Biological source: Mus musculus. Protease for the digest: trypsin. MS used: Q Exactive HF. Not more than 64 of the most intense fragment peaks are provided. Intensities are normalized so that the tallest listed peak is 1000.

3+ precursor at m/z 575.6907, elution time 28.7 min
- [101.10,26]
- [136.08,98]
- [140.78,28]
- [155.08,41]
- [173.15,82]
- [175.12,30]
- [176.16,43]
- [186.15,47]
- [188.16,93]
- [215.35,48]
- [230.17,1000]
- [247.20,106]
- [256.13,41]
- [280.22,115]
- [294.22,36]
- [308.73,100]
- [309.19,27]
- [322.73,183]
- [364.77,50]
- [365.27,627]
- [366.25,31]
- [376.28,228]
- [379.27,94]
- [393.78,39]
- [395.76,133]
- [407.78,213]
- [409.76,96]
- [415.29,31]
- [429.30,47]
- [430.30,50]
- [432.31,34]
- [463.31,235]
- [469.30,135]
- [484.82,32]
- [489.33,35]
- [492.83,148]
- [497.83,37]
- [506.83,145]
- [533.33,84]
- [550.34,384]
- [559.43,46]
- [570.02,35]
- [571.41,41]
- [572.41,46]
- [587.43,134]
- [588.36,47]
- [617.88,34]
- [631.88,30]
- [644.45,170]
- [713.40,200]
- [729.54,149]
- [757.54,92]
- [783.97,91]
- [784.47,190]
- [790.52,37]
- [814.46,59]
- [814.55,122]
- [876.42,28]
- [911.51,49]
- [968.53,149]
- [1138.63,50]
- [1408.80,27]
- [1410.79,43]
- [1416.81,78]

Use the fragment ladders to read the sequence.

Precursor record: m/z 575.6907 | charge 3+ | neutral mass 1724.050 Da.

The y ladder begins at 19.018 (water plus a proton) and is read from the C-terminus:
y1 376.28: +357.26 = K(+229.16)
y2 463.31: +87.03 = S
y3 550.34: +87.03 = S
y4 713.40: +163.06 = Y
y5 814.46: +101.06 = T
y6 911.51: +97.05 = P
y7 968.53: +57.02 = G
y9 1138.63: +170.10 = a gap consistent with A + V, or G + L/I
MH+ - last y ion: 586.43 = K(+229.16) with the terminal +229.16

b series, read from the N-terminus, beginning at a proton (1.007):
b1 587.43: +586.42 = K(+229.16) with the terminal +229.16
b2 644.45: +57.02 = G
b3 757.54: +113.09 = L/I
b4 814.55: +57.01 = G

The match is (+229.16)-K(+229.16)GIGPTYSSK(+229.16) (calculated mass 1724.044 Da). Note that the steps do not separate L from I.

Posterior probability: 99%
Fragment assignments: 136.08 [immonium Y], 155.08 [int(GP)], 230.17 [cleaved tag], 256.13 [int(GPT)], 294.22 [b1++], 322.73 [b2++], 376.28 [y1], 379.27 [b3++], 407.78 [b4++], 463.31 [y2], 497.83 [b6-H2O++], 506.83 [b6++], 550.34 [y3], 559.43 [a1], 570.02 [parent-NH3+++], 587.43 [b1], 588.36 [b7++], 631.88 [b8++], 644.45 [b2], 713.40 [y4], 729.54 [a3], 757.54 [b3], 814.46 [y5], 814.55 [b4], 911.51 [y6], 968.53 [y7], 1138.63 [y9]